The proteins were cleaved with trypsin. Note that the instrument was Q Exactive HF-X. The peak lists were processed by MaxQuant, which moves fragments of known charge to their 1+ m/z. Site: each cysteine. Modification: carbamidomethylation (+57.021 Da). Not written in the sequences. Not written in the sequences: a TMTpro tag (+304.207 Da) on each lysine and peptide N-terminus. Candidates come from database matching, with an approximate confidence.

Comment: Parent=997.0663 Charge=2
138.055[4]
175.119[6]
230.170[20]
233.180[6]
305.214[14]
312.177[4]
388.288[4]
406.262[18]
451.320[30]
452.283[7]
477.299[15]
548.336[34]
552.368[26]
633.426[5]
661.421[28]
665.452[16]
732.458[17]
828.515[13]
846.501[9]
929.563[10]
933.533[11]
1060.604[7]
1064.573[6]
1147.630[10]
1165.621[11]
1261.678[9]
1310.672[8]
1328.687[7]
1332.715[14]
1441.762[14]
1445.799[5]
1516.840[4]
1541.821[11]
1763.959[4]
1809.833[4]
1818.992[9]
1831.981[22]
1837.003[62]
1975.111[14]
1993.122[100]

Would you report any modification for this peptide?
No, there is none to report.

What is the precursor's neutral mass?
The m/z less the proton mass (1.00728), all multiplied by 2, is 1992.118 Da.

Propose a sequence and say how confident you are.
1. TAAIANSMTYLTK, probability 0.99

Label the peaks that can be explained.
305.214: tag ion
406.262: b1
451.320: y1
477.299: b2
548.336: b3
552.368: y2
633.426: a4
661.421: b4
665.452: y3
732.458: b5
828.515: y4
846.501: b6
929.563: y5
933.533: b7
1060.604: y6
1064.573: b8
1147.630: y7
1165.621: b9
1261.678: y8
1310.672: b10-H2O
1328.687: b10
1332.715: y9
1441.762: b11
1445.799: y10
1516.840: y11
1993.122: precursor

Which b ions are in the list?
b1, b2, b3, b4, b5, b6, b7, b8, b9, b10 and b11.

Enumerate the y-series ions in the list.
y1, y2, y3, y4, y5, y6, y7, y8, y9, y10 and y11.

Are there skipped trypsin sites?
No missed sites.